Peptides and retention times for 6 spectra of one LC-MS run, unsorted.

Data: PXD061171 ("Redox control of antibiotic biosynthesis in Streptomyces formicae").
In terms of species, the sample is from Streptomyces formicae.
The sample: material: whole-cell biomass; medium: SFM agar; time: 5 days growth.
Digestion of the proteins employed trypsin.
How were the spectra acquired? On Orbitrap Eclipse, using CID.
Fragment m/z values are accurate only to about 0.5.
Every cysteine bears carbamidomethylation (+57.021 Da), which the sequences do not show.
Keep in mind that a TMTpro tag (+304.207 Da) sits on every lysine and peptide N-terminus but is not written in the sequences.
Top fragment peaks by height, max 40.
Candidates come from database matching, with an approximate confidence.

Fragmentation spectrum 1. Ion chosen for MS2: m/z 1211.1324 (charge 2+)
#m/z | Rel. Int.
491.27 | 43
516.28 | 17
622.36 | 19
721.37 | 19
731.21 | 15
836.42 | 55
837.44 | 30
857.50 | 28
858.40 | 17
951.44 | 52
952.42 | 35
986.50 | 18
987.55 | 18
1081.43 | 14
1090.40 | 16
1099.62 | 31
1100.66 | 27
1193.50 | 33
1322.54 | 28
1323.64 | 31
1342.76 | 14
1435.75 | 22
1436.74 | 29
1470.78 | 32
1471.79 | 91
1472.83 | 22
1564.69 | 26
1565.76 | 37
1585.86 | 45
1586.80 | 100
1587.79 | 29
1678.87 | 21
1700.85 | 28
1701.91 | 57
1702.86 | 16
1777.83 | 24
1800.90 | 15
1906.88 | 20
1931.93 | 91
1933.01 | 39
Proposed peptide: ADMVDDEEILELVELEVR
Estimated probability: 0.90
Other possibilities: n/a
Peak annotations:
m/z 491.27: b2
m/z 516.28: y4
m/z 622.36: b3
m/z 721.37: b4
m/z 836.42: b5
m/z 837.44: b5 M+1
m/z 857.50: y7
m/z 858.40: y7 M+1
m/z 951.44: b6
m/z 952.42: b6 M+1
m/z 986.50: y8
m/z 1099.62: y9
m/z 1100.66: y9 M+1
m/z 1322.54: b9
m/z 1435.75: b10
m/z 1470.78: y12
m/z 1564.69: b11
m/z 1585.86: y13
m/z 1700.85: y14
tR = 108.4 min

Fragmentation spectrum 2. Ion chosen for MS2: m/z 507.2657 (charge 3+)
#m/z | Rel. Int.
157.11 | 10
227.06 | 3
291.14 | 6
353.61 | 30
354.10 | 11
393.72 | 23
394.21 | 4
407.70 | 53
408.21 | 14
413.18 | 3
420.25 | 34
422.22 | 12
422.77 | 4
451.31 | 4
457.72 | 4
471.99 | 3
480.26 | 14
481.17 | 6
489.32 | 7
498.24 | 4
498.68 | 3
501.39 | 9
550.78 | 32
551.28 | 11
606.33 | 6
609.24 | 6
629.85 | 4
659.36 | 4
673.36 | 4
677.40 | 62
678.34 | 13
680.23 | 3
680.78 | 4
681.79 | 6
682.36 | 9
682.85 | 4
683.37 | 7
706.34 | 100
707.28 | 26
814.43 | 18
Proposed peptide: DVSAHPEFASR
Estimated probability: 0.99
Other possibilities: n/a
Peak annotations:
m/z 157.11: y1-H2O
m/z 353.61: y6++
m/z 407.70: b5++
m/z 413.18: y7-H2O++
m/z 420.25: b1
m/z 422.22: y7++
m/z 457.72: y8++
m/z 480.26: y4
m/z 481.17: y4 M+1
m/z 550.78: y10++
m/z 606.33: b3
m/z 609.24: y5
m/z 629.85: b9++
m/z 659.36: b4-H2O
m/z 673.36: b10++
m/z 677.40: b4
m/z 678.34: b4 M+1
m/z 706.34: y6
m/z 707.28: y6 M+1
m/z 814.43: b5
tR = 44.2 min

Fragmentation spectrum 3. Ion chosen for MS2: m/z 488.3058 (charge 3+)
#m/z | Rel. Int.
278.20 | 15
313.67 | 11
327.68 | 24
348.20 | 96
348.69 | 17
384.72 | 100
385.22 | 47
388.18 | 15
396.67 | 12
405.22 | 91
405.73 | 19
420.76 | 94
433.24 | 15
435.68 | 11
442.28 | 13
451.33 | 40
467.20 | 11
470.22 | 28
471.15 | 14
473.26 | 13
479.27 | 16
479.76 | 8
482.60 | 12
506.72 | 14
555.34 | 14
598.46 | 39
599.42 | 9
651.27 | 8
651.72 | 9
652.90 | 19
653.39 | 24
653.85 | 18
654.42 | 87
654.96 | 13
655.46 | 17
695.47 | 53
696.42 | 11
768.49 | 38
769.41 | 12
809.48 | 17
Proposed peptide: HLVNPFK
Estimated probability: 0.99
Other possibilities: n/a
Peak annotations:
m/z 278.20: b2++
m/z 327.68: b3++
m/z 348.20: y3++
m/z 384.72: b4++
m/z 405.22: y4++
m/z 433.24: b5++ or y1-H2O
m/z 442.28: b1
m/z 451.33: y1
m/z 482.60: prec-H2O+++
m/z 506.72: b6++
m/z 555.34: b2
m/z 598.46: y2
m/z 599.42: y2 M+1
m/z 654.42: b3
m/z 695.47: y3
m/z 696.42: y3 M+1
m/z 768.49: b4
m/z 769.41: b4 M+1
m/z 809.48: y4
tR = 65.6 min

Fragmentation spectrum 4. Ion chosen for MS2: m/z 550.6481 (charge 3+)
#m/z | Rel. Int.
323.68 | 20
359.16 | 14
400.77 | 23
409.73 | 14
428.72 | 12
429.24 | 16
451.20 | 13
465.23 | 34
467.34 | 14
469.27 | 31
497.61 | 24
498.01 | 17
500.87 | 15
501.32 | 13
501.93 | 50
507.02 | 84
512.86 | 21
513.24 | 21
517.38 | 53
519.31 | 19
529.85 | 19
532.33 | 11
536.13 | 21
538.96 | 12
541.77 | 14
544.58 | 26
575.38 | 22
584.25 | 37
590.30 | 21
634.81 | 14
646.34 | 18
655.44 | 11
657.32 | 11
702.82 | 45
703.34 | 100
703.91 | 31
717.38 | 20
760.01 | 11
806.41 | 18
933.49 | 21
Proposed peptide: GVNAATELAHHLL
Estimated probability: 0.99
Other possibilities: n/a
Peak annotations:
m/z 400.77: b6-H2O++
m/z 409.73: b6++
m/z 465.23: b7-H2O++
m/z 467.34: y8++
m/z 469.27: b11+++
m/z 507.02: b12+++
m/z 519.31: y4
m/z 544.58: prec-H2O+++
m/z 575.38: b3
m/z 590.30: y5
m/z 634.81: b10++
m/z 646.34: b4
m/z 703.34: b11++ or y6
m/z 717.38: b5
m/z 760.01: b12++
m/z 933.49: y8
tR = 81.5 min

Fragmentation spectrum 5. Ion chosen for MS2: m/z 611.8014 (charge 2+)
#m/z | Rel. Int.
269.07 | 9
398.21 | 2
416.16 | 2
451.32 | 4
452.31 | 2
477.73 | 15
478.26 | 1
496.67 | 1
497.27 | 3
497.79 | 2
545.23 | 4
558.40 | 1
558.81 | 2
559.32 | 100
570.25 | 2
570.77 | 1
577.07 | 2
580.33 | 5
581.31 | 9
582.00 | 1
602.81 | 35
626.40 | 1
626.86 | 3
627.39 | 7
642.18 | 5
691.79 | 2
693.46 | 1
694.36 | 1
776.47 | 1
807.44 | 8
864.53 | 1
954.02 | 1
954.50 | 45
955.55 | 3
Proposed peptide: FEPEFYS
Estimated probability: 0.99
Other possibilities: n/a
Peak annotations:
m/z 269.07: y2
m/z 416.16: y3
m/z 452.31: b1
m/z 545.23: y4
m/z 581.31: b2
m/z 602.81: prec-H2O++
m/z 642.18: y5
m/z 807.44: b4
m/z 954.50: b5
m/z 955.55: b5 M+1
tR = 81.0 min

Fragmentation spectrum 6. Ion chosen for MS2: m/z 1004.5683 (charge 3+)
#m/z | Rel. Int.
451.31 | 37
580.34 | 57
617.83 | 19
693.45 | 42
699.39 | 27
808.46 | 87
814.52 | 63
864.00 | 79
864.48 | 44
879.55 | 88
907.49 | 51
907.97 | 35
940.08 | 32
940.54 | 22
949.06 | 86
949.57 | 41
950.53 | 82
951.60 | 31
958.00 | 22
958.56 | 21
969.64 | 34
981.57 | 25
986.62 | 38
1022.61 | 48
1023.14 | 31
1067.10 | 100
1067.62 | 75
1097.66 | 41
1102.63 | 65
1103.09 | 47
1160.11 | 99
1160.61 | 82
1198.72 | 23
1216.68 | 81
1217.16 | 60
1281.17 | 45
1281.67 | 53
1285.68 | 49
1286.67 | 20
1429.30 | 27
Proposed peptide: PKFPGVYTEVSTFAADIEK
Estimated probability: 0.99
Other possibilities: n/a
Peak annotations:
m/z 451.31: y1
m/z 580.34: y2
m/z 617.83: b6++
m/z 693.45: y3
m/z 699.39: b7++
m/z 808.46: y4
m/z 814.52: b9++
m/z 864.00: b10++
m/z 879.55: y5
m/z 907.49: b11++
m/z 950.53: y6
m/z 951.60: y6 M+1
m/z 958.00: b12++
m/z 981.57: b3
m/z 1067.10: b14++
m/z 1097.66: y7
m/z 1102.63: b15++
m/z 1160.11: b16++
m/z 1198.72: y8
m/z 1216.68: b17++
m/z 1281.67: b18++
m/z 1285.68: y9
m/z 1286.67: y9 M+1
tR = 96.3 min